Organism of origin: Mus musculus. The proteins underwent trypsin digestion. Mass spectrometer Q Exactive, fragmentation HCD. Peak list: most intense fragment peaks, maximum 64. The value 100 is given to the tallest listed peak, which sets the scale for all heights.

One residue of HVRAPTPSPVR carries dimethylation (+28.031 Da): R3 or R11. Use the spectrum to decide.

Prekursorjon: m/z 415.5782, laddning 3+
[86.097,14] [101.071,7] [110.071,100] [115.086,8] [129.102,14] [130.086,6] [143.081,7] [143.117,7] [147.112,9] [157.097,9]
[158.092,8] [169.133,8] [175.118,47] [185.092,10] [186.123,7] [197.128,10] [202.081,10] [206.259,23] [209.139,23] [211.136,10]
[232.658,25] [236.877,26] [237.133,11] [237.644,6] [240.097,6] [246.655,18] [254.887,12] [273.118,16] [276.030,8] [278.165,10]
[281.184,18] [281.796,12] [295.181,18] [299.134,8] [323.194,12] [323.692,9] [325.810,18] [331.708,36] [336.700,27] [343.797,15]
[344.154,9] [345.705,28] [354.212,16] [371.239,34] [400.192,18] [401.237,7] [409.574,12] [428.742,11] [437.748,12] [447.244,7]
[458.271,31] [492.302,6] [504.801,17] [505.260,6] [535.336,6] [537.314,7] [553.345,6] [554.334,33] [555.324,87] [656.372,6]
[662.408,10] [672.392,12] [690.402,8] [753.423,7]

Localized to R3: HVR[Dimethyl]APTPSPVR. Ion evidence (y1+ at 175.118, y3+ at 371.239 and y5+ at 555.324) fits R3, not R11.

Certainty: high, 90%
Peak assignments:
m/z 110.071: immonium H
m/z 157.097: int(PS-CO)
m/z 158.092: y1-NH3+
m/z 169.133: int(PV-CO)
m/z 175.118: y1+
m/z 185.092: int(PS)
m/z 186.123: y3++
m/z 197.128: int(PV)
m/z 209.139: a2+
m/z 211.136: b3++
m/z 237.133: b2+
m/z 246.655: b4++
m/z 278.165: y5++
m/z 295.181: b5++
m/z 336.700: b6-H2O++
m/z 345.705: b6++
m/z 354.212: y3-NH3+
m/z 371.239: y3+
m/z 409.574: precursor-H2O+++
m/z 428.742: b8-H2O++
m/z 437.748: b8++
m/z 458.271: y4+
m/z 492.302: b4+
m/z 504.801: y9++
m/z 537.314: y5-H2O+
m/z 554.334: y10++
m/z 555.324: y5+
m/z 656.372: y6+
m/z 662.408: a6+
m/z 672.392: b6-H2O+
m/z 690.402: b6+
m/z 753.423: y7+